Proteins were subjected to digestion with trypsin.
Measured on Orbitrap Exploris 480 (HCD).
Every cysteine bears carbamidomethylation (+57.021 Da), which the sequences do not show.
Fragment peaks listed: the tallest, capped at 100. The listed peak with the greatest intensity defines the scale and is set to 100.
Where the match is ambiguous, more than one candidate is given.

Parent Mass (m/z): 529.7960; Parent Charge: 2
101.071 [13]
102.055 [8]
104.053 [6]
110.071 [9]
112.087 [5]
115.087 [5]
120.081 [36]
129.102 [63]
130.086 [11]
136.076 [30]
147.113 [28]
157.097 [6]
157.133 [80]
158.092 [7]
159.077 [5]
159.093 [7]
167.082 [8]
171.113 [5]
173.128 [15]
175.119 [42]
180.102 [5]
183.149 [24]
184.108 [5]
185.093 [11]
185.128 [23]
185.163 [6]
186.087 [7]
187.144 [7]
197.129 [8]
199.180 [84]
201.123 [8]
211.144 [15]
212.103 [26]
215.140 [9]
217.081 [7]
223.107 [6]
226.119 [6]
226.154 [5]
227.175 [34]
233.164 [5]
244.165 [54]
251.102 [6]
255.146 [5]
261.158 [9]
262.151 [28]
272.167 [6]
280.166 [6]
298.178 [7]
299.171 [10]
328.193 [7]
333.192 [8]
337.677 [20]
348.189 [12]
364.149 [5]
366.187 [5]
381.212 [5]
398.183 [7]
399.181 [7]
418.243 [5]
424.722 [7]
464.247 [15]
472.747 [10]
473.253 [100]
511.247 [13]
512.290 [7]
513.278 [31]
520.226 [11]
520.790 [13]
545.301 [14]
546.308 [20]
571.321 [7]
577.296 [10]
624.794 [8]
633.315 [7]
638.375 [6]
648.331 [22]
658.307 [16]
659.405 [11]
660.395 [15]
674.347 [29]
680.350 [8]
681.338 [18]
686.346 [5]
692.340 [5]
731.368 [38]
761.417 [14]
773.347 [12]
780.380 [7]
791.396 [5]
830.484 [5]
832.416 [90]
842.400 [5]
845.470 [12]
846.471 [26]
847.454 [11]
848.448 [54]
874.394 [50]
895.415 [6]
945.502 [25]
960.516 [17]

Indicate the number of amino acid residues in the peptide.
Residues: 10.

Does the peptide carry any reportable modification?
No modification to report.

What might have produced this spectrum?
LLTGPSLDSR (prob. 0.99)

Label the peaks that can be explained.
112.087 = imm. R-NH3, 158.092 = y1-NH3, 175.119 = y1, 199.180 = a2, 227.175 = b2, 262.151 = y2, 280.166 = PSL-H2O internal, 298.178 = PSL internal, 337.677 = y6++, 366.187 = y7++, 464.247 = y9-H2O++, 473.253 = y9++, 520.790 = p-H2O++, 577.296 = y5, 674.347 = y6, 731.368 = y7, 832.416 = y8, 945.502 = y9

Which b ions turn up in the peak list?
b2.

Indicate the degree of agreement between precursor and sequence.
The mass error is +0.6 ppm, as the calculated m/z is 529.7957.

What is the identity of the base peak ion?
m/z: 473.253 | Ion: y9++ | Description: the last 9 residues (LTGPSLDSR), charge 2+

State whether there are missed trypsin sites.
Zero.